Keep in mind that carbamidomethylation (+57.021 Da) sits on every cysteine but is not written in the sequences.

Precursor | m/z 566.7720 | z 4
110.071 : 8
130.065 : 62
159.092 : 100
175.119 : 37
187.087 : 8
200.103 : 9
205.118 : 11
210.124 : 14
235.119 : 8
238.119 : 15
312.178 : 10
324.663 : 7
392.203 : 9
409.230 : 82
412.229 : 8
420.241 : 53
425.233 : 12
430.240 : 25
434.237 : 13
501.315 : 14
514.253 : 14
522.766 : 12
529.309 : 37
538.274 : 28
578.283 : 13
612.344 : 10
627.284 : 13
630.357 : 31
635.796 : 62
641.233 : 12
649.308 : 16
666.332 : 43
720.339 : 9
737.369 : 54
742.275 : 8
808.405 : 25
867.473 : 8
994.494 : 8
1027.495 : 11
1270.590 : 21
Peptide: RATTVTGT[Dehydrated]PCQDWAAQEPHR (80%); else RATTVT[Dehydrated]GTPCQDWAAQEPHR (5%); else other (15%)
Positional isomers that this scan does not fully resolve.
From protein: Plasminogen (PLG, P00747)
Position in protein: 493-512
Explained peaks, assuming the first: 159.092 (Imm-W); 409.230 (y3); 635.796 (b12++); 737.369 (y6); 666.332 (y5); 529.309 (b5); 175.119 (y1); 630.357 (b6); 538.274 (y4); 808.405 (y7); 430.240 (b4); 1270.590 (b12); 649.308 (y5-NH3); 238.119 (internal GT[Dehydrated]P); 514.253 (b10++); 501.315 (a5); 434.237 (b9++); 578.283 (b11++); 627.284 (b12-NH3++); 425.233 (b9-H2O++); 205.118 (y3++); 1027.495 (b10); 312.178 (y2); 612.344 (b6-H2O); 392.203 (y3-NH3); 200.103 (internal AQ); 720.339 (y6-NH3); 110.071 (Imm-H); 867.473 (b9); 235.119 (internal PH); 412.229 (b4-H2O); 994.494 (y8); 324.663 (y5-H2O++)

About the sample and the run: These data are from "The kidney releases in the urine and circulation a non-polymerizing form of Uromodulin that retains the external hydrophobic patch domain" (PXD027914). Sample organism: Homo sapiens. Recorded for this sample: material: urine; method: Orbitrap Exploris 480, FAIMS 3 compensation voltages, 180 min gradient. The peptides come from proteins digested with trypsin. Precursor fragmentation: HCD.